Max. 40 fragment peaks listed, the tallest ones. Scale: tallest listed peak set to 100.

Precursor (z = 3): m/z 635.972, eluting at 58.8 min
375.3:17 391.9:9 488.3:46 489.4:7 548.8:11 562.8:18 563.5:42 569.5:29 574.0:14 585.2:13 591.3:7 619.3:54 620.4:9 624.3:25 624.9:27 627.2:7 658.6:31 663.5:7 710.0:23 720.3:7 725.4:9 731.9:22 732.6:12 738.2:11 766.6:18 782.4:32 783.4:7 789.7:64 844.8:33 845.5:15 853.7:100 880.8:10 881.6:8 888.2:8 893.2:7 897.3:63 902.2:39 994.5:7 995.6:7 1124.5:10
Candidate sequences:
  LSQDFFKEEYMLNNK (confidence 0.99)
PTMs: none | Chemical formula: C86H128N20O27S | Calculated mass: 1904.8978 Da | Bonds covered: 11 of 14 | Neutral mass: 1904.894 Da
Fragment annotation:
375.3 17 y3
391.9 9 y6++
488.3 46 y4
489.4 7 n/a
548.8 11 n/a
562.8 18 b9++
563.5 42 n/a
569.5 29 y13+++
574.0 14 n/a
585.2 13 y9++
591.3 7 b5
619.3 54 y5
620.4 9 y5 13C
624.3 25 n/a
624.9 27 n/a
627.2 7 n/a
658.6 31 y10++
663.5 7 n/a
710.0 23 b11++
720.3 7 b6-H2O
725.4 9 n/a
731.9 22 y11++
732.6 12 n/a
738.2 11 b6
766.6 18 b12++
782.4 32 y6
783.4 7 y6 13C
789.7 64 y12++
844.8 33 n/a
845.5 15 n/a
853.7 100 y13++
880.8 10 b14++
881.6 8 n/a
888.2 8 n/a
893.2 7 n/a
897.3 63 y14++
902.2 39 n/a
994.5 7 n/a
995.6 7 n/a
1124.5 10 b9

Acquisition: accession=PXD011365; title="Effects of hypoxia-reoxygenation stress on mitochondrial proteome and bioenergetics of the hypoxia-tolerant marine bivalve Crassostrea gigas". Species of origin: Magallana gigas. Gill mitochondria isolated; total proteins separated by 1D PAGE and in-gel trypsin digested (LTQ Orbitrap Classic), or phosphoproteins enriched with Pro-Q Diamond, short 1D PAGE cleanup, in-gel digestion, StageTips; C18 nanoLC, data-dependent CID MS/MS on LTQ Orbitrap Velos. Recorded for this sample: material: gill mitochondria. enzyme=trypsin. Tandem mass spectra were obtained by CID. Fragments were measured at unit resolution, so match them within 0.5 m/z.